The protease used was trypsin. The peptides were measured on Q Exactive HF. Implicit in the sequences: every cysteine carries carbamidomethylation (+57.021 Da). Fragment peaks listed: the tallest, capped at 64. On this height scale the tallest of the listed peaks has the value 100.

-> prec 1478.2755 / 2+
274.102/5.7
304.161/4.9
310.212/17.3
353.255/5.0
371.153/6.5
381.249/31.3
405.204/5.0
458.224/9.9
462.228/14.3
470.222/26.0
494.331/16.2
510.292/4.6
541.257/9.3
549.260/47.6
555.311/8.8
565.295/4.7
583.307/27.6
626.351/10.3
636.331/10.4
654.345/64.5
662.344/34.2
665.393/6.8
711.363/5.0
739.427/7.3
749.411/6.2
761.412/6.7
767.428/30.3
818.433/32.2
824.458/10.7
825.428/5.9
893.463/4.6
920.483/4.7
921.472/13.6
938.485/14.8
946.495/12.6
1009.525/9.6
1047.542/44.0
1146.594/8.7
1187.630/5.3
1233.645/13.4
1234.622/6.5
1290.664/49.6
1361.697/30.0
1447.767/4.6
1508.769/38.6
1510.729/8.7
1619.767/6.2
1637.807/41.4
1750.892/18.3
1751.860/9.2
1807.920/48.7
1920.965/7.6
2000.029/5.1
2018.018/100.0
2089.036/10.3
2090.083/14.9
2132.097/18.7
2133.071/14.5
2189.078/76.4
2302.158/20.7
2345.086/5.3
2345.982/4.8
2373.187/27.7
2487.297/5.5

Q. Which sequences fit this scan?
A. SGEPVIAIGNPLGLEFAGSVTQGVISGTER
Estimated probability: 0.99
Other possibilities: none found

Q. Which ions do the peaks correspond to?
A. y(20)+ = 2018.018, y(22)+ = 2189.078, b(7)+ = 654.345, y(13)+ = 1290.664, y(18)+ = 1807.920, y(5)+ = 549.260, y(10)+ = 1047.542, y(16)+ = 1637.807, y(15)+ = 1508.769, y(6)+ = 662.344, y(8)+ = 818.433, int. PVIA = 381.249, b(8)+ = 767.428, y(14)+ = 1361.697, b(6)+ = 583.307, b(5)+ = 470.222, y(23)+ = 2302.158, y(21)+ = 2132.097, y(17)+ = 1750.892, int. PVI = 310.212, int. PVIAI = 494.331, b(10)+ = 938.485, y(4)+ = 462.228, b(10)-NH3+ = 921.472, y(12)+ = 1233.645, y(9)+ = 946.495, b(9)+ = 824.458, b(7)-H2O+ = 636.331, a(7)+ = 626.351, y(20)++ = 1009.525, a(6)+ = 555.311, y(11)+ = 1146.594, y(19)+ = 1920.965, a(8)+ = 739.427, y(7)+ = 761.412, b(4)+ = 371.153, b(8)-H2O+ = 749.411, b(3)+ = 274.102, b(13)-H2O+ = 1187.630, y(20)-H2O+ = 2000.029, y(3)+ = 405.204, y(2)+ = 304.161, b(10)-H2O+ = 920.483, b(6)-H2O+ = 565.295, b(15)+ = 1447.767, int. PLGLE = 510.292